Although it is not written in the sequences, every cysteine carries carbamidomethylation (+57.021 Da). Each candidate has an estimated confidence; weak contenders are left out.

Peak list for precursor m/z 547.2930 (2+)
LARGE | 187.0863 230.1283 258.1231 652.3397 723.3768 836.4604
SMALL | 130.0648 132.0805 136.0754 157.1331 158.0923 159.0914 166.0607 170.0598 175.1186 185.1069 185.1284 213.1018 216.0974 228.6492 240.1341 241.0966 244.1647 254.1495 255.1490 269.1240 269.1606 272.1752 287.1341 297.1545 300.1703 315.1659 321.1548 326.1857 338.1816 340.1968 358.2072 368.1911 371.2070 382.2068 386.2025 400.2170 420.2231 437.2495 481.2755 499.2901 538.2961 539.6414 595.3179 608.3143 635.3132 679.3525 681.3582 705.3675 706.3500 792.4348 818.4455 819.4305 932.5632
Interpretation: AWLAGGTVYR
Confidence: firm
Other contenders: -
Modifications: none
Elemental formula: C51H76N14O13
Matched intensity: 80%
Bond coverage: 8 of 9
Protein match: Immunoglobulin superfamily member 8 (IGSF8, Q969P0)
Residues: 445-454
Peak labels:
136.0754: immonium Y
157.1331: int(LA-CO)
158.0923: y1-NH3
159.0914: immonium W
175.1186: y1
185.1284: int(LA)
216.0974: int(GGT)
230.1283: a2
258.1231: b2
272.1752: int(WL-CO)
287.1341: int(AGGT)
300.1703: int(WL)
315.1659: int(GGTV)
321.1548: y2-NH3
338.1816: y2
371.2070: b3
420.2231: y3-NH3
437.2495: y3
538.2961: y4
595.3179: y5
635.3132: y6-NH3
652.3397: y6
705.3675: y7-H2O
706.3500: y7-NH3
723.3768: y7
818.4455: y8-H2O
819.4305: y8-NH3
836.4604: y8

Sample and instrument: Organism: Homo sapiens. Conditions of this sample: clinical group: histologically normal; time: adult; material: frontal cortex; extract: basic reversed-phase peptide fractionation; method: basic reversed-phase fractionation, LTQ Orbitrap Elite; fraction: 05. The method of fragmentation was HCD.